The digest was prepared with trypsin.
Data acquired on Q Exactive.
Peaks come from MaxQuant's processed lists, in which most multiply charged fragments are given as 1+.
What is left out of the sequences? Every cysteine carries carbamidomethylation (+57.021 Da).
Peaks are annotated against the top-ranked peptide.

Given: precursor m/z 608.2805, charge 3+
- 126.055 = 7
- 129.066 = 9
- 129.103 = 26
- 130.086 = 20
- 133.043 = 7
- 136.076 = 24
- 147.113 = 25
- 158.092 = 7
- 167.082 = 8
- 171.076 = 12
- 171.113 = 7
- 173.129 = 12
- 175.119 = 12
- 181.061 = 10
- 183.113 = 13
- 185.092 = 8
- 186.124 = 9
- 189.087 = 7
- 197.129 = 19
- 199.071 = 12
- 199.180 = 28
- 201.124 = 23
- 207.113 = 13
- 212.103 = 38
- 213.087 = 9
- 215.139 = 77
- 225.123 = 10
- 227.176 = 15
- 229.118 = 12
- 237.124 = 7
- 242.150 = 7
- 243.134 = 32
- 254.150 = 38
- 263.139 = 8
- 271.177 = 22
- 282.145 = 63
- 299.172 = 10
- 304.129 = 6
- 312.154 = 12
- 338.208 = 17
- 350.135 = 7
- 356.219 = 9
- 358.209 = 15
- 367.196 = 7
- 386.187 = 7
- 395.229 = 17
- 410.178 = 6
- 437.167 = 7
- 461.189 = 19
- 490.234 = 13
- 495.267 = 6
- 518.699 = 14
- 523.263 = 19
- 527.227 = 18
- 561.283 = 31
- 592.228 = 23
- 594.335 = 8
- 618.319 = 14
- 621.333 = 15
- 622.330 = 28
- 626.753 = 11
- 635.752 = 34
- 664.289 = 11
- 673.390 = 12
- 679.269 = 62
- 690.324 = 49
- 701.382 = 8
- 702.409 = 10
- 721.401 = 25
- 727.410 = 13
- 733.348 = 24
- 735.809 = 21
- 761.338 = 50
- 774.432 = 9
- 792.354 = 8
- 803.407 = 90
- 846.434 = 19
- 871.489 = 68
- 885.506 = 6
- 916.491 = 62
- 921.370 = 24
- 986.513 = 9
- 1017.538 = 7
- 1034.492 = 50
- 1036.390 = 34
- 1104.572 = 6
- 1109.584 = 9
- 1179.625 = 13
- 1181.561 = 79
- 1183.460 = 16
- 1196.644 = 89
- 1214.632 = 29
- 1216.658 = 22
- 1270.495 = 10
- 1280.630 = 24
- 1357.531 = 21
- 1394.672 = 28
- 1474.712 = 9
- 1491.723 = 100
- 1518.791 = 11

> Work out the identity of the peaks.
[(147.11, "y1 +K"), (618.32, "y5"), (733.35, "y6 +D"), (846.43, "y7 +I"), (1034.49, "y9 +GM"), (1181.56, "y10 +F"), (1280.63, "y11 +V"), (1394.67, "y12 +N"), (1491.72, "y13 +P"), (129.10, "y1-H2O"), (130.09, "y1-NH3"), (1474.71, "y13-NH3"), (199.07, "b2-H2O"), (189.09, "a2")]

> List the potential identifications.
ESDPNVFGMIDKNNDK (99%)

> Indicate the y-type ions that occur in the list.
y1, y5, y6, y7, y9, y10, y11, y12 and y13.

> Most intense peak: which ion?
The ion observed at m/z 1491.723 is y13. It represents the last 13 residues (PNVFGMIDKNNDK), charge 1+.

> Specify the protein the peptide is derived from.
peptidylprolyl isomerase (NEMVEDRAFT_v1g236459, A7RLX5), residues 137 to 152.